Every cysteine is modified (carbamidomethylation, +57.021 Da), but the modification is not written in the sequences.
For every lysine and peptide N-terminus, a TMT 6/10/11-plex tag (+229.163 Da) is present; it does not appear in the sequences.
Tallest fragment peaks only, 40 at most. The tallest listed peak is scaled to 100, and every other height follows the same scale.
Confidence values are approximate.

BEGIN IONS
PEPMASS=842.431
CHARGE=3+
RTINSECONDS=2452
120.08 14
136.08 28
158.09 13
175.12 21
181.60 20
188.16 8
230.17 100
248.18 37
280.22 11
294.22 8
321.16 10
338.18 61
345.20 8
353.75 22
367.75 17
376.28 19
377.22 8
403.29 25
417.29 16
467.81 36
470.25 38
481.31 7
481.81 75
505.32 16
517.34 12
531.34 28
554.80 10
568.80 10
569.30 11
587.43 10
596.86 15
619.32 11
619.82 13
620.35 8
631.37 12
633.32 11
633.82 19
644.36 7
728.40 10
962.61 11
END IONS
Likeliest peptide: KFVEVMSEYNATQSDYR
P(correct): 0.99
Chemical formula: C106[13C]8H175N25[15N]2O35S
Monoisotopic mass: 2524.2674 Da
Cleavages seen: 8 of 16
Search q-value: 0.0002
Organism: Rattus norvegicus
Annotation: 230.17: intact tag, 481.81: b4(2+), 338.18: y2, 531.34: b5(2+), 136.08: immonium Y, 175.12: y1, 367.75: b2(2+), 417.29: b3(2+), 596.86: b6(2+), 120.08: immonium F, 158.09: y1-17, 631.37: b7-18(2+), 962.61: b4, 587.43: b1, 321.16: y2-17, 294.22: b1(2+)

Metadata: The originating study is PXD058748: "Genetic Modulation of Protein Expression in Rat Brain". Biological source: Rattus norvegicus. The sample: material: whole brain. The proteins had been digested by trypsin. Instrument: Orbitrap Fusion; fragmentation: HCD.